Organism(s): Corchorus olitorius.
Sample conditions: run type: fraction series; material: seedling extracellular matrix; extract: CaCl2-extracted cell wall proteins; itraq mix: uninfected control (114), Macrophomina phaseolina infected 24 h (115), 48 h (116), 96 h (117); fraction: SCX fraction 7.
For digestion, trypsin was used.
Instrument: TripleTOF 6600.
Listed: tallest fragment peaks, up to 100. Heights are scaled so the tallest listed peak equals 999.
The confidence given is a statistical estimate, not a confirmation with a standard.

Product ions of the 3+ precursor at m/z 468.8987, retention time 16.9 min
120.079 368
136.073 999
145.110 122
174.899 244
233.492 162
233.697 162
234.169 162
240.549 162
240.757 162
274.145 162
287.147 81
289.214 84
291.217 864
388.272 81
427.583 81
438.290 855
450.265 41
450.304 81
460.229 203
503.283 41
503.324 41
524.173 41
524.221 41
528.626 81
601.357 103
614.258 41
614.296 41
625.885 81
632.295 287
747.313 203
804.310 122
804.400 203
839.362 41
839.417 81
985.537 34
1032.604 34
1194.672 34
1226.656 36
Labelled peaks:
291.217,y1
438.290,y2
601.357,y3
274.145,b1
460.229,b2
632.295,b4
747.313,b5
804.310,b6
614.258,b4-H2O
120.079,immonium F
136.073,immonium Y
145.110,cleaved tag
First choice: [iTRAQ4plex]-EWGDDGYFK[iTRAQ4plex]
Confidence: high, 90%
PTMs: an iTRAQ 4-plex tag on the N-terminus and an iTRAQ 4-plex tag on K9
Formula: C60[13C]6H89N13[15N]2O19
Calculated monoisotopic mass: 1403.6601 Da
Mass error: +10.1 ppm
Protein: Peptidase C1A papain C-terminal domain-containing protein (COLO4_23087, A0A1R3IID4)
Residues: 309-317
Taxon: Corchorus olitorius
Order not fixed by the main ion series: G3-D4